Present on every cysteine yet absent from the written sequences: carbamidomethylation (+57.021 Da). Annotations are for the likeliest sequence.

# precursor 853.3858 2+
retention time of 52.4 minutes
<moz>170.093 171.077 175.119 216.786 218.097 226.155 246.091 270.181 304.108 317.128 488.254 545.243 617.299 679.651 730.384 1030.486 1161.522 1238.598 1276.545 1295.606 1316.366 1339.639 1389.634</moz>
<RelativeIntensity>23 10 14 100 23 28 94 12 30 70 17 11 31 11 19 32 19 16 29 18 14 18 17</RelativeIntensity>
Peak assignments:
y1	175.12
y4	488.25
y5	617.30
y6	730.38
y9	1030.49
y10	1161.52
y11	1276.55
y12	1389.63
b2	246.09
b3	317.13
b5	545.24
a2	218.10
Possible identities:
- NMALDMGNEIEAQNR | 99%
Intensity explained: 57% | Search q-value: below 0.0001 | Source protein: Synaptosomal-associated protein (SNAP23, A0ABZ3NNG4) | Location: 179-193 | Organism: Bos taurus

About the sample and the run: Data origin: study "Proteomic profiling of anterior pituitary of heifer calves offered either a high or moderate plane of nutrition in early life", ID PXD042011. The sample was sourced from Bos taurus. Sample conditions: material: anterior pituitary; time: 21 weeks of age. The sample was digested using trypsin. Recorded with HCD fragmentation (instrument: Q Exactive HF).